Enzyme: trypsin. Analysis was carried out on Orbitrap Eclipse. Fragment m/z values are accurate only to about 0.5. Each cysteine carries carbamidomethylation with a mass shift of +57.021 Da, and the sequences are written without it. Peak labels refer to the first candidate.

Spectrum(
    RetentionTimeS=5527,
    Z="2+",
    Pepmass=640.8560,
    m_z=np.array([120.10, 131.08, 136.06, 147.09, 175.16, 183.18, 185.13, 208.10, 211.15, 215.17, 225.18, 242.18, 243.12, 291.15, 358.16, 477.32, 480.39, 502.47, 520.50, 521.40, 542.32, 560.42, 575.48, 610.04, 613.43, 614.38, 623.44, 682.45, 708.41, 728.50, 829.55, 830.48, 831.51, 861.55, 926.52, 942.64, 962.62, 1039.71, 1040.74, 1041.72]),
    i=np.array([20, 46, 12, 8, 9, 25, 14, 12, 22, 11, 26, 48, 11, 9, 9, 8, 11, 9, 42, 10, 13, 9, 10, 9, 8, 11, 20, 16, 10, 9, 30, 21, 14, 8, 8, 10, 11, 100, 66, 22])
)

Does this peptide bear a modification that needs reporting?
The answer is no.

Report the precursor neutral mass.
Multiplying (m/z − 1.00728) by 2 gives a neutral mass of 1279.697 Da.

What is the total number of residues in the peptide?
Residues: 10.

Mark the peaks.
* 120.10 = immonium F
* 147.09 = y_1
* 225.18 = b_2-NH3
* 242.18 = b_2
* 480.39 = y_3
* 520.50 = y_8 2+
* 682.45 = y_5
* 829.55 = y_6
* 942.64 = y_7
* 1039.71 = y_8
* 1040.74 = y_8 M+1

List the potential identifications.
LQPLFTTWFK [almost certain, 99%]

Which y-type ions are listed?
y1, y3, y5, y6, y7 and y8.